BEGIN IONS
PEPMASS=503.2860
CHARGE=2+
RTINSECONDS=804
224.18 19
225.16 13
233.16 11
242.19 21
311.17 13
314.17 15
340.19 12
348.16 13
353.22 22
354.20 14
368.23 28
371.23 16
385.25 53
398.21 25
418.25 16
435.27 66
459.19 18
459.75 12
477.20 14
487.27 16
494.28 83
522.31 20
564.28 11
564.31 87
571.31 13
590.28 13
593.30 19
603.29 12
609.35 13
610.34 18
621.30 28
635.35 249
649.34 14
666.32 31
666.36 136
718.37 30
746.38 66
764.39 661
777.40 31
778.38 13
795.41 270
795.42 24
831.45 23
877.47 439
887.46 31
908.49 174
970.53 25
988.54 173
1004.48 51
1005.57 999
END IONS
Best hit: KLEAEFIR, high
Formula: C46H76N12O13
Error: -8.0 ppm
Backbone bonds with an ion: 7 of 7
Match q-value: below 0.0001
Organism: Akkermansia muciniphila
Measured neutral mass: 1004.557 Da
Peak labels:
y3	435.27
y4	564.31
y5	635.35
y6	764.39
y7	877.47
b2	242.19
b3	371.23
b5	571.31
b6	718.37
b7	831.45
y3-NH3	418.25
y6-H2O	746.38
b2-H2O	224.18
b2-NH3	225.16
b3-H2O	353.22
b3-NH3	354.20
p-H2O(2+)	494.28
p	1005.57
internal-LEA	314.17

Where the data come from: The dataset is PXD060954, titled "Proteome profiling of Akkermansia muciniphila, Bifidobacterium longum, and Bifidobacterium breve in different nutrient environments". The specimen is from Akkermansia muciniphila ATCC BAA-835. Recorded for this sample: strain: ATCC BAA-835; treatment: monoculture; medium: BHI base medium; material: cell pellet; time: 24 h. The proteins had been digested by trypsin. Mass spectrometer: timsTOF Pro.